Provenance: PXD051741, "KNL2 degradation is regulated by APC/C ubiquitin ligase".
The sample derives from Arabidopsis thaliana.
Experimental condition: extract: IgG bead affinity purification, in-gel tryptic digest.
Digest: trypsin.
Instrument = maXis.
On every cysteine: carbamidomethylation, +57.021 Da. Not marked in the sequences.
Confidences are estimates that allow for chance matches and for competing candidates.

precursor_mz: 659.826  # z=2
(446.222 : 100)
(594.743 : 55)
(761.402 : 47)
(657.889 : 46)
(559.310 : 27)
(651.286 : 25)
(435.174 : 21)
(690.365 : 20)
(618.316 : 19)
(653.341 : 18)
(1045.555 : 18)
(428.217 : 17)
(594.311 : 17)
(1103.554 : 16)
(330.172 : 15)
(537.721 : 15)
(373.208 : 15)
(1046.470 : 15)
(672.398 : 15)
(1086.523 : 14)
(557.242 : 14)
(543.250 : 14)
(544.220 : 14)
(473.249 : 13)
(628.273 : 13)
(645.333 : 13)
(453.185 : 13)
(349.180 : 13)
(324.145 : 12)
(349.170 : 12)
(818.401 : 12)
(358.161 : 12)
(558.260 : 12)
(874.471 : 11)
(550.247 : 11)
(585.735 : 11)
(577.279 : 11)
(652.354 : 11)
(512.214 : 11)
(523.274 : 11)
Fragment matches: y5 (577.279); y6 (690.365); y7 (761.402); y10 (1103.554); y10-NH3 (1086.523)
Hits:
  SQDNLALEDVSK | 90%
Explained intensity: 14% | Backbone bonds with an ion: 4 of 11 | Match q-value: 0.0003 | Neutral mass: 1317.637 Da | Residues the ladder does not order: S1-Q2, D3-L5, E8-K12